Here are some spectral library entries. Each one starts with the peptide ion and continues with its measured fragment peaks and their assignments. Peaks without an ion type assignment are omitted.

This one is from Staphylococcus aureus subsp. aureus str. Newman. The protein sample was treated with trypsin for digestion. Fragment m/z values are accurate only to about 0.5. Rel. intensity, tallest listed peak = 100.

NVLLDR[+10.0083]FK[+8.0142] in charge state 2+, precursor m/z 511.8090
155.19 1 "y1"
186.10 23 "a2"
197.13 2 "b2-NH3"
214.13 15 "b2"
302.15 3 "y2"
309.23 2 "b3-H2O"
310.25 3 "b3-NH3"
327.25 21 "b3"
405.24 32 "y6++"
454.74 12 "y7++"
468.35 29 "y3"
502.54 42 "precursor-H2O++"
555.28 10 "b5"
565.41 5 "y4-H2O"
583.44 23 "y4"
678.46 7 "y5-H2O"
696.51 57 "y5"
721.56 6 "b6"
791.58 9 "y6-H2O"
809.59 100 "y6"
810.51 5 "y6 isotope"
P(correct): 99%

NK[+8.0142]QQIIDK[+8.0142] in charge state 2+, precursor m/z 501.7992
155.13 2 "y1"
233.17 2 "b2-H2O"
234.12 6 "b2-NH3"
251.12 5 "b2"
270.14 7 "y2"
379.14 4 "b3"
383.23 6 "y3"
444.58 11 "y7++"
490.33 6 "b4-NH3"
493.01 100 "precursor-H2O++"
603.40 4 "b5-NH3"
607.39 2 "y5-NH3"
620.35 3 "b5"
624.45 9 "y5"
716.52 3 "b6-NH3"
733.47 7 "b6"
735.51 8 "y6-NH3"
752.49 31 "y6"
753.56 2 "y6 isotope"
831.45 2 "b7-NH3"
848.49 9 "b7"
849.50 4 "b7 isotope"
P(correct): 99%

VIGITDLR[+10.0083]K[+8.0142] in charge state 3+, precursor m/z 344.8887
185.16 13 "a2"
213.11 8 "b2"
410.75 100 "y7++"
467.29 16 "y8++"
P(correct): 98%

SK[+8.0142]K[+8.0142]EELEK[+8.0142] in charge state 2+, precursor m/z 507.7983
155.18 4 "y1"
206.13 16 "b2-H2O"
224.14 35 "b2"
489.25 69 "b4"
498.70 82 "precursor-H2O++"
618.41 23 "b5"
637.46 12 "y5-H2O"
655.56 25 "y5"
731.53 6 "b6"
791.61 100 "y6"
860.61 50 "b7"
861.49 5 "b7 isotope"
P(correct): 99%